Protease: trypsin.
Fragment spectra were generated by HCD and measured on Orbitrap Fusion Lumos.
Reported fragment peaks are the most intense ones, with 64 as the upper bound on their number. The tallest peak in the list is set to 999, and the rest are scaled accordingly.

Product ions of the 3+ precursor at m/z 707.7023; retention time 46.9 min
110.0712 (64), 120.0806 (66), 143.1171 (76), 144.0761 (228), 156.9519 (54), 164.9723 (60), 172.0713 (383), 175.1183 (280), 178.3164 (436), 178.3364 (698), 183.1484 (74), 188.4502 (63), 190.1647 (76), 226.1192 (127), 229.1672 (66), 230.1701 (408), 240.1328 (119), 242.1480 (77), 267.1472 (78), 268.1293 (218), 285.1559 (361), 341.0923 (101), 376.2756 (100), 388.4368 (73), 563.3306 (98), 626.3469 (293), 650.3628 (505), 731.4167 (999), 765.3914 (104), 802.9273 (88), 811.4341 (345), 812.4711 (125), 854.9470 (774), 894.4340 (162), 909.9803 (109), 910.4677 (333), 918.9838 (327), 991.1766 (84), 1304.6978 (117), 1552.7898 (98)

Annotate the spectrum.
120.0806 = imm. F, 144.0761 = a_2, 172.0713 = b_2, 175.1183 = y_1, 230.1701 = whole tag, 242.1480 = internal-LQ, 267.1472 = b_3-H2O, 268.1293 = b_3-NH3, 285.1559 = b_3, 563.3306 = y_4, 626.3469 = y_8^2+, 650.3628 = y_5, 731.4167 = y_10^2+, 765.3914 = y_6, 802.9273 = y_11-NH3^2+, 811.4341 = y_11^2+, 812.4711 = internal-PIK(tmt)ED, 854.9470 = y_12^2+, 894.4340 = y_7, 910.4677 = y_13-NH3^2+, 918.9838 = y_13^2+

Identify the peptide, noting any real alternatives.
NGLQSC(cam)PIK(tmt)EDSFLQR [confident, 99%]

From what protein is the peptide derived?
Epidermal growth factor receptor (EGFR, P00533), residues 1053 to 1068.